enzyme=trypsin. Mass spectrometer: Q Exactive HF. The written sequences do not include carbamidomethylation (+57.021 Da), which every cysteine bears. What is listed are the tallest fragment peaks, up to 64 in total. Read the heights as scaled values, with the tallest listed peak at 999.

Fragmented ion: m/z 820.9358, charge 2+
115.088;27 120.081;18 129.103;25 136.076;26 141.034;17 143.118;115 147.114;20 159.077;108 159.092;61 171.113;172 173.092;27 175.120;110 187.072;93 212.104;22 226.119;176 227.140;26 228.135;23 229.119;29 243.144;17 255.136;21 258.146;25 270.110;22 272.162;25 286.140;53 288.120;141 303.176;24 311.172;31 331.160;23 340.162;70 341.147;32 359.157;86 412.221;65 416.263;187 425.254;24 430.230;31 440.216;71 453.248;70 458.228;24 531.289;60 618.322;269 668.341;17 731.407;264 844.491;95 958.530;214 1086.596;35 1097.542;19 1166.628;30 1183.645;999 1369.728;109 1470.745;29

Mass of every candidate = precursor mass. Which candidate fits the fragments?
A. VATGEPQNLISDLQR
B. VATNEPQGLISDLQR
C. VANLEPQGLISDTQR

It is A, VATGEPQNLISDLQR.

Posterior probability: 0.99
Assignments: [(175.120, "y1"), (303.176, "y2"), (416.263, "y3"), (531.289, "y4"), (618.322, "y5"), (731.407, "y6"), (844.491, "y7"), (958.530, "y8"), (1086.596, "y9"), (1183.645, "y10"), (1470.745, "y13"), (171.113, "b2"), (272.162, "b3"), (458.228, "b5"), (1166.628, "y10-NH3"), (311.172, "b4-H2O"), (440.216, "b5-H2O"), (143.118, "a2"), (430.230, "a5"), (159.077, "internal TG"), (173.092, "internal AT"), (187.072, "internal GE"), (226.119, "internal PQ"), (228.135, "internal NL"), (229.119, "internal DL"), (270.110, "internal TGE-H2O"), (288.120, "internal TGE"), (340.162, "internal PQN"), (359.157, "internal ATGE"), (453.248, "internal PQNL")]